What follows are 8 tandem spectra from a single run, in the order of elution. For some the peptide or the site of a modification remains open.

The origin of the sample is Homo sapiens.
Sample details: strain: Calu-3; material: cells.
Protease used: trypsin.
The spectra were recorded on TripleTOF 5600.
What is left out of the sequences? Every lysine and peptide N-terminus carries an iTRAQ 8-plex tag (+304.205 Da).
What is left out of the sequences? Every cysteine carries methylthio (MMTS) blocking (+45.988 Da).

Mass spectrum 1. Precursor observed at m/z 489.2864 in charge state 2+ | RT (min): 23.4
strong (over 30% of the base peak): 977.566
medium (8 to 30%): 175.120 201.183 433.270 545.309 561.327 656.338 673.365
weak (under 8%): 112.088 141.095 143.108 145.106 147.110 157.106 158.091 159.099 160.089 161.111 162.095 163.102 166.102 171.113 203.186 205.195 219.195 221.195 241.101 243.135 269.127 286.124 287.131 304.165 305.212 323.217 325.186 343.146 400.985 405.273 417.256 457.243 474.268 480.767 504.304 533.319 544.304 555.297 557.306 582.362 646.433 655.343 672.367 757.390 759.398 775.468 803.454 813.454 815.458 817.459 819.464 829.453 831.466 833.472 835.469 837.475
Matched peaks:
mz,ion
112.088,R-17 immonium
158.091,y1-17
175.120,y1
287.131,y2-17
304.165,y2
305.212,intact tag
405.273,a2
433.270,b2
457.243,y4-17
474.268,y4
480.767,prec-17^2
504.304,b3
545.309,y5
775.468,a6
803.454,b6
977.566,prec
Plausible peptides:
#1 AGAVAER | very low

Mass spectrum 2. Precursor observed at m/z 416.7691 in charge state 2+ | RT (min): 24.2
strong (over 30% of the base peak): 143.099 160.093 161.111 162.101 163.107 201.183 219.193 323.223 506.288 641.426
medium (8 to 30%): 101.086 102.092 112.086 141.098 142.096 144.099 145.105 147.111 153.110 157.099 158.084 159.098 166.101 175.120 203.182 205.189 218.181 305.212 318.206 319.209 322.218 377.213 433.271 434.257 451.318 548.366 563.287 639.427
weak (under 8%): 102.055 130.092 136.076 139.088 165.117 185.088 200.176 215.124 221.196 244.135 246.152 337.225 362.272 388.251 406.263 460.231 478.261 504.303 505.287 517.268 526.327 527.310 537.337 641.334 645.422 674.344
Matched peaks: none made
Plausible peptides: unknown

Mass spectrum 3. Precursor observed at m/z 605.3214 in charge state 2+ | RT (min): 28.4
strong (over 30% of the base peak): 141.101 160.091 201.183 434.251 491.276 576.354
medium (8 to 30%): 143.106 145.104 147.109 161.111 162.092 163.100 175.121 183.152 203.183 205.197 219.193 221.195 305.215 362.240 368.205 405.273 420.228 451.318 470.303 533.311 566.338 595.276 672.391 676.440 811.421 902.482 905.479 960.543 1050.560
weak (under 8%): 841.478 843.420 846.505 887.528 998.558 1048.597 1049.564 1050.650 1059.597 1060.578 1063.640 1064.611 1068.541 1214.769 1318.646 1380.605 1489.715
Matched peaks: none made
Plausible peptides: none found

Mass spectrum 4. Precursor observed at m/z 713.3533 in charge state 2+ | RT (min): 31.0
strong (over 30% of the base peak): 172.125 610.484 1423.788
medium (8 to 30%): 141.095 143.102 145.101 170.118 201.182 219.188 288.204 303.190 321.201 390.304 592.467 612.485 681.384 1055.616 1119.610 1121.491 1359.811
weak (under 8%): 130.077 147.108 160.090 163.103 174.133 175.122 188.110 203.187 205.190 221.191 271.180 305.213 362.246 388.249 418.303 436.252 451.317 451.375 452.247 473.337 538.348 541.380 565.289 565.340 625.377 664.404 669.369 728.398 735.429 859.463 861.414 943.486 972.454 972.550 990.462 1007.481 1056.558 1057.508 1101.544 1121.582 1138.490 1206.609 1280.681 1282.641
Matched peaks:
mz,ion
175.122,y1
271.180,y2-17
288.204,y2
305.213,intact tag
436.252,b1
565.289,b2
861.414,y8
972.454,y9-18
990.462,y9
1121.491,b8-17
1138.490,b8
Plausible peptides:
#1 MEGGTENDLR | low

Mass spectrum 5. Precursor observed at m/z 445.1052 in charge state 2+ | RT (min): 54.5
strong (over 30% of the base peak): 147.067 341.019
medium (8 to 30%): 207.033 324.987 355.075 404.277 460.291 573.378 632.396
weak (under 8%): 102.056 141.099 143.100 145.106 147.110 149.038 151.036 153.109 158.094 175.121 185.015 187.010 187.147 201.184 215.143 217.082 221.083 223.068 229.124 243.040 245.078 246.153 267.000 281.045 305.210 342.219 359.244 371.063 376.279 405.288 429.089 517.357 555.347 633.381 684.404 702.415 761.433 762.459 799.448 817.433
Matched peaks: none made
Plausible peptides: unknown

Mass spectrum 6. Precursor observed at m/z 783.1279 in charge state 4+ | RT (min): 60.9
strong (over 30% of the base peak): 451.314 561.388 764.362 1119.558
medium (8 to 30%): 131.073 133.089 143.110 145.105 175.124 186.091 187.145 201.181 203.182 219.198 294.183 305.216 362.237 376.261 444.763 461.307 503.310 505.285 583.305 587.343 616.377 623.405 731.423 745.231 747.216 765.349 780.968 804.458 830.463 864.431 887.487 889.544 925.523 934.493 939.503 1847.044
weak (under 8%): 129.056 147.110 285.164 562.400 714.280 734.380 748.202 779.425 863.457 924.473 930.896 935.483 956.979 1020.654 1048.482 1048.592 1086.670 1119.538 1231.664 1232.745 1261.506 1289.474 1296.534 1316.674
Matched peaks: none made
Plausible peptides: unassigned

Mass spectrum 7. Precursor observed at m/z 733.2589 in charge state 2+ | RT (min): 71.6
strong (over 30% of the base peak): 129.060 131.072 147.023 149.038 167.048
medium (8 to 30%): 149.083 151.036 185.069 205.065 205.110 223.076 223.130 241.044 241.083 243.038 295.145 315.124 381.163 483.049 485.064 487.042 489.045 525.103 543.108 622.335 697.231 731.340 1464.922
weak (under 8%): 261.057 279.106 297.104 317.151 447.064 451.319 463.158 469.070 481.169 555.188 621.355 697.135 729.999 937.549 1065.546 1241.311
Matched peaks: none made
Plausible peptides: unknown

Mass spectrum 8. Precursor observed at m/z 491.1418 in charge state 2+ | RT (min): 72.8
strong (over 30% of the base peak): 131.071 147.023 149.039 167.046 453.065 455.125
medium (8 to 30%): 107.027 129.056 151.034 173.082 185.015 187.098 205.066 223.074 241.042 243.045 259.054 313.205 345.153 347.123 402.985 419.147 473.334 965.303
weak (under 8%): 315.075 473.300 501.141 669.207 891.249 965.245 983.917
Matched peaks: none made
Plausible peptides: unassigned